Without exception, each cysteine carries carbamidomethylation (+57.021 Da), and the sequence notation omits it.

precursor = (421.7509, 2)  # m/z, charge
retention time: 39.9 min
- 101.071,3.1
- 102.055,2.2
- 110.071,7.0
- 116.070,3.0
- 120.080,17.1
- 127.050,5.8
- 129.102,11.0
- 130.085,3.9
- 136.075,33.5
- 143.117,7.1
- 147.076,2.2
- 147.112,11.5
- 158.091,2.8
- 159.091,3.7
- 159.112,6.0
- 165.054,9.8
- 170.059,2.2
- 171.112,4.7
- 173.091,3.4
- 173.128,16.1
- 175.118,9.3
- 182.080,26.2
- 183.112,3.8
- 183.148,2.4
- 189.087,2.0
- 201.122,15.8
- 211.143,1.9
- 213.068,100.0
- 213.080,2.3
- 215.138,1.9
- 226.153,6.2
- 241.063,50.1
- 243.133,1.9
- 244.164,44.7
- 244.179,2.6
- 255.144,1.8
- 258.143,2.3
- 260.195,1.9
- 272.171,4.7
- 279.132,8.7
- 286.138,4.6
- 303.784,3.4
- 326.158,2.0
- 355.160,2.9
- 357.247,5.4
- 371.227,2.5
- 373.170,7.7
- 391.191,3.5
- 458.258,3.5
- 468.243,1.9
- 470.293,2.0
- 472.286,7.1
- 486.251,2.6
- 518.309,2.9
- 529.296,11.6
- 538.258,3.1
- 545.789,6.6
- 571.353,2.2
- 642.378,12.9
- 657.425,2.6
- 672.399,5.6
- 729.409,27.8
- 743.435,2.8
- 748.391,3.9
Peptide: ISAVDLPK
Certainty: 0.99
Theoretical neutral mass: 841.4909 Da | Mass error: -4.4 ppm | Explained intensity: 32% | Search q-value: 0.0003 | Neutral mass: 841.487 Da
Assigned peaks: y1-H2O = 129.102, y1-NH3 = 130.085, y1 = 147.112, a2 = 173.128, b2-H2O = 183.112, b2 = 201.122, y2-H2O = 226.153, y2 = 244.164, internal SAV = 258.143, internal AVD = 286.138, y3 = 357.247, b4 = 371.227, internal SAVD = 373.170, a5 = 458.258, b5-H2O = 468.243, b5 = 486.251, y6 = 642.378, y7 = 729.409

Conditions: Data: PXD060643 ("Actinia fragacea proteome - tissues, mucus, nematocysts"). This one is from Actinia fragacea. The sample: extract: SDT buffer protein extract, trypsin digest. The digesting enzyme was trypsin. Tandem mass spectra were obtained on Q Exactive HF by means of HCD fragmentation.